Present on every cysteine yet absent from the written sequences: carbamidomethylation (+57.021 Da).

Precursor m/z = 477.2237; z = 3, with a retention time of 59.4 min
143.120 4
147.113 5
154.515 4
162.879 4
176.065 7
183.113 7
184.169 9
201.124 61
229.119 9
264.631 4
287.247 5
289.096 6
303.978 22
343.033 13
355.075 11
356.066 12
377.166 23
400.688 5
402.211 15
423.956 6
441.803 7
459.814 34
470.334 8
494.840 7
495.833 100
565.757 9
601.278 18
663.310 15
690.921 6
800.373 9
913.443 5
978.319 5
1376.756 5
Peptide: DLAGCIHGLAN(+0.98)CK
Assignment confidence: 0.90
Other possibilities: n/a
Cleavages seen: 6 of 12
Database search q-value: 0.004
Protein: Isocitrate dehydrogenase [NADP] (idh2, Q7ZUP6)
Location: 412-424
Species: Danio rerio
Residues whose order the peaks leave open: D1-L2, G4-C5, G8-C12
Fragment assignments:
143.120 4 unassigned
147.113 5 y1
154.515 4 unassigned
162.879 4 unassigned
176.065 7 unassigned
183.113 7 unassigned
184.169 9 unassigned
201.124 61 a2
229.119 9 b2
264.631 4 unassigned
287.247 5 unassigned
289.096 6 internal AGC
303.978 22 unassigned
343.033 13 unassigned
355.075 11 unassigned
356.066 12 unassigned
377.166 23 unassigned
400.688 5 y7^2+
402.211 15 unassigned
423.956 6 unassigned
441.803 7 unassigned
459.814 34 unassigned
470.334 8 unassigned
494.840 7 unassigned
495.833 100 unassigned
565.757 9 y10^2+
601.278 18 y11^2+
663.310 15 y6
690.921 6 unassigned
800.373 9 y7
913.443 5 y8
978.319 5 unassigned
1376.756 5 unassigned

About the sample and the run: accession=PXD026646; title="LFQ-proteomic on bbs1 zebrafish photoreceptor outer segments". In terms of species, the sample is from Danio rerio. The sample: material: photoreceptor outer segments (retina); genotype: wild type sibling; time: adult, 5 months; extract: sucrose gradient enriched outer segments. The digestion used trypsin. The measurements used Q Exactive HF as the mass spectrometer and HCD for fragmentation.